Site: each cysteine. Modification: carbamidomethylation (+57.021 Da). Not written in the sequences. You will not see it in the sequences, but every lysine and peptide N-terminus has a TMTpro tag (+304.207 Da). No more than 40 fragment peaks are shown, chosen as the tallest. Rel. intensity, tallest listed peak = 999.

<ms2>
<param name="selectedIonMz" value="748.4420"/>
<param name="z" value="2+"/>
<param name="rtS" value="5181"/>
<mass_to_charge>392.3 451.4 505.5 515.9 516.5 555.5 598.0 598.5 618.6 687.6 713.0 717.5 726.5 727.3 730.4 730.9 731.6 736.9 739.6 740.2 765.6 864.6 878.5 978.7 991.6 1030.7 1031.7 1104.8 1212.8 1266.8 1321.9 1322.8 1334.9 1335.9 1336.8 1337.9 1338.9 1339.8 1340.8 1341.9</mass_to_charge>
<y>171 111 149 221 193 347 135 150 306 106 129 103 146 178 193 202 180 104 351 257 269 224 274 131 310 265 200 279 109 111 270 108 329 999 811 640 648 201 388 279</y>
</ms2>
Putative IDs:
1. SLLFVNTLER	very strong
PTMs: only the fixed ones
Calculated monoisotopic mass: 1494.8731 Da
Mass error: -2.4 ppm
Intensity explained: 27%
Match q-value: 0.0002
Protein's organism: Homo sapiens
Measured neutral mass: 1494.869 Da
Order not shown by the fragments: T7-E9
What each peak is:
y7 878.5
y8 991.6
y9 1104.8
b1 392.3
b2 505.5
b3 618.6
b4 765.6
b5 864.6
b6 978.7
b9 1321.9
precursor-H2O 2+ 739.6
b9 isotope 1322.8

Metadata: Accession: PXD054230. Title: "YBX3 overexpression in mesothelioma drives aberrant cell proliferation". Taxonomy: Homo sapiens. The study examines changes in RNA-binding proteins in malignant pleural mesothelioma using orthogonal organic phase separation (OOPS). Interfaces (RNA-bound proteins) and inputs (total proteome) of three patient-derived mesothelioma cell lines and healthy primary control cells grown under standard conditions were TMT-multiplexed and analysed, with each deposited result covering all cell lines. Recorded for this sample: material: cultured cells; extract: OOPS interface (RNA-bound proteins); mixed conditions: mesothelioma patient-derived cell lines 7T, 8T, 13T and healthy primary control cells. The peptides come from proteins digested with trypsin. Spectra from Orbitrap Fusion Lumos, fragmentation method CID. Fragments were measured at unit resolution, so match them within 0.5 m/z.